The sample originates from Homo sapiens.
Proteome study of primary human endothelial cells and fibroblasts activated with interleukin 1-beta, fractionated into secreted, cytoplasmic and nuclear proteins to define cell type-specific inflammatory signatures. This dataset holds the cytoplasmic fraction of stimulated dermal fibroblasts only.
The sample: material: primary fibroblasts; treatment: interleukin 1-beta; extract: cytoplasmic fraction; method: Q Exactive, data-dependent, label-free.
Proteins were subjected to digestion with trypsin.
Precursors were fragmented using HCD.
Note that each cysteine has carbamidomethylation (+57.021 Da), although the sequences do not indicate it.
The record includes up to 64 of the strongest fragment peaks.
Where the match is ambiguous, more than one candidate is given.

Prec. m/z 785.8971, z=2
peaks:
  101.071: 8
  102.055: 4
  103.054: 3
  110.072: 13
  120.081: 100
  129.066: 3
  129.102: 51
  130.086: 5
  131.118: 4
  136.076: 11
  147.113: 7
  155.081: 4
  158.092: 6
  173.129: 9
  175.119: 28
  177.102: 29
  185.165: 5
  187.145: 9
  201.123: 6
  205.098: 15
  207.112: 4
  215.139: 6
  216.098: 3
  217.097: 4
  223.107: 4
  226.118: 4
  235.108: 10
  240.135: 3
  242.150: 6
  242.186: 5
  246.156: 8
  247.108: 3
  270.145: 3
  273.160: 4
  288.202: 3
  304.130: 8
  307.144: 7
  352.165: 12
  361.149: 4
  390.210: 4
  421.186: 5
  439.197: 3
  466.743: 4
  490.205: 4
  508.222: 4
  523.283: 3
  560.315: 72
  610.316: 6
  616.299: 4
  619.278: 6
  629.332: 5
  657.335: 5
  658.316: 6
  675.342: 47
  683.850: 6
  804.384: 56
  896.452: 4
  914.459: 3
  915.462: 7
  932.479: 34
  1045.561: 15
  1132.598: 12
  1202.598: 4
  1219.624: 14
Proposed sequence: GFFSSLKEN(+0.98)GSQLR [secure]
Explained intensity: 74% | Cleavages seen: 10 of 13 | Source protein: Endoplasmic reticulum aminopeptidase 1 (ERAP1, Q9NZ08) | Protein positions: 893-906 | Observed mass: 1569.780 Da | Order taken from the database: G1-F2, G10-Q12
Peaks accounted for: 120.081 = imm(F); 560.315 = y5; 804.384 = y7; 675.342 = y6; 932.479 = y8; 177.102 = a2; 175.119 = y1; 205.098 = b2; 1045.561 = y9; 1219.624 = y11; 1132.598 = y10; 352.165 = b3; 235.108 = internal-FS; 173.129 = internal-SL-CO; 101.071 = imm(Q); 242.150 = internal-QL; 658.316 = y6-NH3; 201.123 = internal-SL; 610.316 = y11++; 158.092 = y1-NH3; 683.850 = y12++; 657.335 = y6-H2O; 421.186 = b4-H2O; 242.186 = internal-LK; 102.055 = imm(E); 896.452 = b8; 508.222 = b5-H2O; 207.112 = internal-FS-CO; 466.743 = y8++; 217.097 = internal-FS-H2O; 1202.598 = y11-NH3; 439.197 = b4; 523.283 = y9++; 914.459 = y8-H2O; 216.098 = internal-SQ; 288.202 = y2